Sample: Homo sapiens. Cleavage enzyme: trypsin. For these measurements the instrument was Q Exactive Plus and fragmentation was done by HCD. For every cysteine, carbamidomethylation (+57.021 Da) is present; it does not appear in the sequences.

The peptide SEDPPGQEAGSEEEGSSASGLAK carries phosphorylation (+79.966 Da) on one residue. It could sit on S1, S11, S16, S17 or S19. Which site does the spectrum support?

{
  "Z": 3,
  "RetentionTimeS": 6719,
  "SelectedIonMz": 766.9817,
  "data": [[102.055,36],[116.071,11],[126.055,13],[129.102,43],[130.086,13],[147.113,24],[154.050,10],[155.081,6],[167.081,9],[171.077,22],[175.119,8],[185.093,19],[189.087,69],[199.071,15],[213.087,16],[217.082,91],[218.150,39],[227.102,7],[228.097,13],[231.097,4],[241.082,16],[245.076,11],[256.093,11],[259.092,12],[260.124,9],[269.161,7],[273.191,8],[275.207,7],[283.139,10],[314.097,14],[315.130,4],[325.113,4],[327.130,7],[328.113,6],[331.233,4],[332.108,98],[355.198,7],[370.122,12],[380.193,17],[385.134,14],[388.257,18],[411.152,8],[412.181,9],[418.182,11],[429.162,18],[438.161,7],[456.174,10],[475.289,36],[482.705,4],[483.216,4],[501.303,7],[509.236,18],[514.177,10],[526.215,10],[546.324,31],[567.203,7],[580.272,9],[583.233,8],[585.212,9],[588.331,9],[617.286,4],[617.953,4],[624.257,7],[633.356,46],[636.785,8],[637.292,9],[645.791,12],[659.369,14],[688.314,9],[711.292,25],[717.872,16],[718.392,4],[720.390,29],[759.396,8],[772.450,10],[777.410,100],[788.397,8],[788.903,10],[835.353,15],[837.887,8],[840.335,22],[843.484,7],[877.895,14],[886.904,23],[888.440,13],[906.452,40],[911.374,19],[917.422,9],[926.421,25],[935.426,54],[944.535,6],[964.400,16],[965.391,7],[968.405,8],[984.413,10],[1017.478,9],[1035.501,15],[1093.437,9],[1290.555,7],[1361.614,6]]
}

S11 fits y8 at 720.390, y9 at 777.410 and y10 at 906.452; the alternative, S16, fails to. Supporting ion data: y7 at 633.356, y9 at 777.410 and y10 at 906.452. Fit: S11, not S17. What is seen for y7 at 633.356, y9 at 777.410 and y10 at 906.452 fits S11 and does not fit S19. The modification lies on S11, hence SEDPPGQEAGS(ph)EEEGSSASGLAK.

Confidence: very strong
Assigned peaks:
E immonium: 102.055
y1-H2O: 129.102
y1-NH3: 130.086
y1: 147.113
internal-PG: 155.081
internal-DP-CO: 185.093
a2: 189.087
b2-H2O: 199.071
internal-DP: 213.087
b2: 217.082
y2: 218.150
internal-EE-CO: 231.097
internal-EE-H2O: 241.082
internal-ED: 245.076
internal-EE: 259.092
internal-PGQ: 283.139
b3-H2O: 314.097
internal-GQE: 315.130
y3: 331.233
b3: 332.108
internal-PPGQ: 380.193
y4: 388.257
b4-H2O: 411.152
internal-PGQE: 412.181
b4: 429.162
y5: 475.289
internal-PGQEA: 483.216
internal-PPGQE: 509.236
b5: 526.215
y6: 546.324
internal-PPGQEA: 580.272
b6: 583.233
y13-H3PO4(2+): 617.286
y7: 633.356
y14-H3PO4(2+): 645.791
b7: 711.292
y8: 720.390
y9-H2O: 759.396
y9: 777.410
b8: 840.335
y19-H3PO4(2+): 886.904
y10-H2O: 888.440
y10: 906.452
b9: 911.374
y20-H3PO4(2+): 935.426
b10: 968.405
y20(2+): 984.413
y11-H2O: 1017.478
y11: 1035.501
y15-H3PO4: 1361.614